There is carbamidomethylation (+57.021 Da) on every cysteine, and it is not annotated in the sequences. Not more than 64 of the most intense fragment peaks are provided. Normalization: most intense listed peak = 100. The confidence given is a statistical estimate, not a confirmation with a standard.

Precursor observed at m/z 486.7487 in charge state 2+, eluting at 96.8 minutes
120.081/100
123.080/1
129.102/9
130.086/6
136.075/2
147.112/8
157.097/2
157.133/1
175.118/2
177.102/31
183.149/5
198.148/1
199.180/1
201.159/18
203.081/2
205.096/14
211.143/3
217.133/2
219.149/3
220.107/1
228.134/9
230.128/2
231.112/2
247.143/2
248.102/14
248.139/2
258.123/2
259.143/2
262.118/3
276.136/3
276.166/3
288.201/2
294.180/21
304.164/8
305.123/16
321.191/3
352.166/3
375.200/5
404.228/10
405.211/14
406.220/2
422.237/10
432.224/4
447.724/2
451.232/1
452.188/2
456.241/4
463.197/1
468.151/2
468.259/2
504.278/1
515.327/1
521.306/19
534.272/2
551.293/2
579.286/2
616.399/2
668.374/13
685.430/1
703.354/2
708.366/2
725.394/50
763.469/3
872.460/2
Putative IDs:
1. [Carbamyl]-GFGFVQFK (0.99)
Mods: carbamylation on the N-terminus
Calculated monoisotopic mass: 971.4865 Da
Backbone bonds with an ion: 7 of 7
Source protein: RNA-binding protein 28 (RBM28, Q9NW13)
Protein positions: 155-162
Species: Homo sapiens
Neutral mass: 971.483 Da
Residues whose order the peaks leave open: none
Peak identities:
Imm-F 120.081
y1-18 129.102
y1-17 130.086
y1 147.112
FG-28 internal 177.102
FG internal 205.096
FV-28 internal 219.149
a2 220.107
VQ internal 228.134
FV internal 247.143
b2 248.102
QF-28 internal 248.139
QF internal 276.136
y2 294.180
GFV internal 304.164
b3 305.123
FGF internal 352.166
FVQ internal 375.200
y3-18 404.228
y3-17 405.211
y3 422.237
GFVQ internal 432.224
FGFV internal 451.232
b4 452.188
y4-17 504.278
y4 521.306
y5 668.374
y6-17 708.366
y6 725.394
y7 872.460

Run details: The sample was obtained from Homo sapiens. Sample details: run type: fraction series; strain: HEK293; material: cells; dose: 1 mg peptide; fraction: 04. The protein sample was treated with trypsin for digestion. Peptides were fragmented with HCD.